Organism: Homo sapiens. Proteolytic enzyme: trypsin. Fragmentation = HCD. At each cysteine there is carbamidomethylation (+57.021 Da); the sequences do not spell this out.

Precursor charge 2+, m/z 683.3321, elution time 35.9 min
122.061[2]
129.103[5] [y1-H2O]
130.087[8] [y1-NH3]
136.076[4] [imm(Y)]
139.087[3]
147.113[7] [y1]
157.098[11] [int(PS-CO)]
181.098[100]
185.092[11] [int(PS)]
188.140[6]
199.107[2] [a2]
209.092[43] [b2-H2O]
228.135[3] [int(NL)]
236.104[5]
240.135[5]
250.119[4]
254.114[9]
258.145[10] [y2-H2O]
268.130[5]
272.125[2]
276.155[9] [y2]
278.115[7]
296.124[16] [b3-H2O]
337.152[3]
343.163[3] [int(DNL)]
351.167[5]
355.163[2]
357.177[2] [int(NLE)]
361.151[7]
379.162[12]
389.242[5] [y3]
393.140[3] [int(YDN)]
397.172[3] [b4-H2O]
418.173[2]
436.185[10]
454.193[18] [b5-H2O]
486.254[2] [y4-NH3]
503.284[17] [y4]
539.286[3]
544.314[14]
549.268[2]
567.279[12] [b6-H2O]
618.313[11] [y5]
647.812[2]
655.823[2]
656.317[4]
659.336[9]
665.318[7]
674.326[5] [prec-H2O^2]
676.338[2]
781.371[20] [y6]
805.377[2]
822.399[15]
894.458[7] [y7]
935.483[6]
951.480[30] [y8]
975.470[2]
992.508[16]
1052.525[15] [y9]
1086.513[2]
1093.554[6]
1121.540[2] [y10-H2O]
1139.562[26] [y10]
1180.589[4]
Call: (+42.01)-SPSTGLYDNLEK (firm, 99%)
Modifications: acetylation on the N-terminus
Chemical formula: C59H92N14O23
Calculated monoisotopic mass: 1364.6460 Da
Mass error: +2.7 ppm
Backbone bonds with an ion: 10 of 11
Measured neutral mass: 1364.650 Da